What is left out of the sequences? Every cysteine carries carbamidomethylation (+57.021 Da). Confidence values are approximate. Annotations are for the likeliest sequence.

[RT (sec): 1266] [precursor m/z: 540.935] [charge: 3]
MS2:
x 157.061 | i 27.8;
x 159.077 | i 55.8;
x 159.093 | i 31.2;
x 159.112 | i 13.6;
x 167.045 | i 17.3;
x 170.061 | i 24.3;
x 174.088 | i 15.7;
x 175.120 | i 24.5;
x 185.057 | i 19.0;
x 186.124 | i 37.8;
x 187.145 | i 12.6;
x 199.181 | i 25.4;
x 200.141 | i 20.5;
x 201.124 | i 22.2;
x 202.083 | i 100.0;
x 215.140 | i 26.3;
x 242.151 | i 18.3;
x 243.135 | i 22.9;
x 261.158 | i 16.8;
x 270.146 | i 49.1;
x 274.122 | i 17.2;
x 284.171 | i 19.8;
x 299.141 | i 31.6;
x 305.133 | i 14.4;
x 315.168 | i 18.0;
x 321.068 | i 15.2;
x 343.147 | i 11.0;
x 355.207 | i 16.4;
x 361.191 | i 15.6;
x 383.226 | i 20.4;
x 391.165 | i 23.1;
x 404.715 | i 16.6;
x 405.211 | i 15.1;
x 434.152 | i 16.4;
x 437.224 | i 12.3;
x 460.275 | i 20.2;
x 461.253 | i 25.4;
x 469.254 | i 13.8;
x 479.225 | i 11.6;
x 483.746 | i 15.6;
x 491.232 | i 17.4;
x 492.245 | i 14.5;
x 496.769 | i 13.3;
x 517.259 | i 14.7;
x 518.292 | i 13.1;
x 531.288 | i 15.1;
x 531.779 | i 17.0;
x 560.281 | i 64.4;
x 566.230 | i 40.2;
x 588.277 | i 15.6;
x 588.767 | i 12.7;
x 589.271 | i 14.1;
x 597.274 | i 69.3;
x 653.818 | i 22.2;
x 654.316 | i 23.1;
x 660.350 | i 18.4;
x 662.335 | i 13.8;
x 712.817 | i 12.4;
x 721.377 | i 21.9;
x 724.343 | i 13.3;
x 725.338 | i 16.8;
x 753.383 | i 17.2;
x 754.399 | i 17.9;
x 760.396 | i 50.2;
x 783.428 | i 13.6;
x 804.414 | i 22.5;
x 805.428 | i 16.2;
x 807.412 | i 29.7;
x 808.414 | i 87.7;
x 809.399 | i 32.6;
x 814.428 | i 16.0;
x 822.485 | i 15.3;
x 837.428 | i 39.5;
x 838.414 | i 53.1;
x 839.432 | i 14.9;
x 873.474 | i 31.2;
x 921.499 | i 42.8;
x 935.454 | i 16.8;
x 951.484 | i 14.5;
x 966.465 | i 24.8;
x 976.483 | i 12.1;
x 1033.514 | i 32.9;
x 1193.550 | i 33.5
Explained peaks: y4 (518.292) | y6 (760.396) | y7 (873.474) | y8 (1033.514) | y8²⁺ (517.259) | y9 (1193.550) | y9²⁺ (597.274) | y10²⁺ (653.818) | b2 (202.083) | b3 (315.168) | b5 (588.277) | y9-NH3²⁺ (588.767) | b2-NH3 (185.057) | a2 (174.088) | int ICC (434.152) | y9-NH3²⁺ 13C (589.271) | y10²⁺ 13C (654.316)
Best candidate: SNIICCINQENKK 99%
Modified residues: only the fixed ones | Elemental formula: C65H113N21O23S2 | Share of listed intensity explained: 25% | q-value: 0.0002 | Precursor neutral mass: 1619.783 Da | Residues whose order the peaks leave open: S1-N2, N8-Q9, E10-K13

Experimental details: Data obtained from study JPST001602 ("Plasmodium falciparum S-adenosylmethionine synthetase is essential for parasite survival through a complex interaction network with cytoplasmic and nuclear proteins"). Sample details: organism: Plasmodium falciparum; strain: NF54; extract: streptavidin pull-down of biotinylated proteins; method: nanoLC-MS/MS Orbitrap Exploris 480 DDA positive mode. The digest was prepared with trypsin. The spectra were recorded with HCD fragmentation.